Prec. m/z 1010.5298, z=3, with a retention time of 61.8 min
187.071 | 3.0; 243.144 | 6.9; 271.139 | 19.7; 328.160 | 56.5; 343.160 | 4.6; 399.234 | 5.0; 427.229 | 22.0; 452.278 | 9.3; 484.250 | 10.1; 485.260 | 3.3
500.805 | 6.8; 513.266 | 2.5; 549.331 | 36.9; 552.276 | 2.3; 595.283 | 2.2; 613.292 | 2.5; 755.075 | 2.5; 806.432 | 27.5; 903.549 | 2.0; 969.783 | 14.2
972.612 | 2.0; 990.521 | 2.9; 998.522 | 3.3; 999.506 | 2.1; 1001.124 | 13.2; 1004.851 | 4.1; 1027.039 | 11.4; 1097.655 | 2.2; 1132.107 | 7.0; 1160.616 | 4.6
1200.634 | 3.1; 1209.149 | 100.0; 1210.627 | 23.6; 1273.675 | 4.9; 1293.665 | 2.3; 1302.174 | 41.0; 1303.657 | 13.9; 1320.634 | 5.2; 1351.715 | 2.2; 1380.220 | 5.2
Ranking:
#1 (carb)-GGLGVGEPGPLGGGGSGGPQMGLPPPPPALRPR, fairly confident
Chemical formula: C132H213N41O39S; Calculated mass: 3028.5665 Da; Mass error: +0.4 ppm; Share of listed intensity explained: 77%; Bond coverage: 12 of 32; Protein's organism: Homo sapiens; Observed mass: 3028.568 Da; Residues whose order the peaks leave open: G1-L3, P10-L11, G13-L23, P26-R33
Annotation: int(GE) (187.071); a3 (243.144); b3 (271.139); b4 (328.160); int(GVGE) (343.160); a5 (399.234); b5 (427.229); y8²⁺ (452.278); b6 (484.250); y9²⁺ (500.805); y10²⁺ (549.331); b7-H2O (595.283); b7 (613.292); y8 (903.549); y21²⁺ (998.522); prec-NH3³⁺ (1004.851); y22²⁺ (1027.039); y10 (1097.655); y24²⁺ (1132.107); y25²⁺ (1160.616); y26-NH3²⁺ (1200.634); y26²⁺ (1209.149); y27²⁺ (1273.675); y28-NH3²⁺ (1293.665); y28²⁺ (1302.174); y29²⁺ (1351.715); y30²⁺ (1380.220)

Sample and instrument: The analysed material came from Homo sapiens. Conditions of this sample: strain: BT-474; material: cultured breast cancer cells; extract: full proteome, hydrophilic strong anion exchange fractionation; fraction: 1. The proteins underwent trypsin digestion. Fragmentation mode: HCD.